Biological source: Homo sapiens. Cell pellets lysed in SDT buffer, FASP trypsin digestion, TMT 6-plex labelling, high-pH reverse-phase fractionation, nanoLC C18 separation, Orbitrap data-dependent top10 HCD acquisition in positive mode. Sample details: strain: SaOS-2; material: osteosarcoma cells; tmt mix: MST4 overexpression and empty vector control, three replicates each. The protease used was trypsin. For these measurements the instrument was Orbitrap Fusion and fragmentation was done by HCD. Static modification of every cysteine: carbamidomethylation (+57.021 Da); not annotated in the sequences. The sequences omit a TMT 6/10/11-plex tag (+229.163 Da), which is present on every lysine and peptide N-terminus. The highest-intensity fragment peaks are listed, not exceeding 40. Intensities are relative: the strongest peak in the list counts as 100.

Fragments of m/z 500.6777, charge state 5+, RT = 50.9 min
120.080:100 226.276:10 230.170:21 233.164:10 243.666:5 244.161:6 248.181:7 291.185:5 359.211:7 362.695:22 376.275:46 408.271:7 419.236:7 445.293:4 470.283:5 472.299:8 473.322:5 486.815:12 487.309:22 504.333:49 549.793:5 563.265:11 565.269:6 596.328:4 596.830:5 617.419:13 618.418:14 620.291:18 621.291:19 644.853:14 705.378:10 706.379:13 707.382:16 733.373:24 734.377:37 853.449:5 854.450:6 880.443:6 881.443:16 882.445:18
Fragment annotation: y1 +K at 376.275; y5++ at 470.283; y7++ +HD at 596.328; y8++ +P at 644.853; b1 +E at 359.211; b2 +L at 472.299; b4++ +HD at 362.695; b5++ +L at 419.236; b7++ +FN at 549.793; imm. F at 120.080; intact tag at 230.170; y7++ iso1 at 596.830
Best candidate: ELHDLFNLPHDRPYFK, probability 99%
Mods: only the fixed ones | Molecular formula: C112[13C]8H177N27[15N]2O29 | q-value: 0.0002 | Source protein: Ufm1-specific protease 2 (UFSP2, Q9NUQ7) | Protein positions: 229-244 | Organism: Homo sapiens | Order not shown by the fragments: H3-D4, F6-N7, H10-D11, R12-F15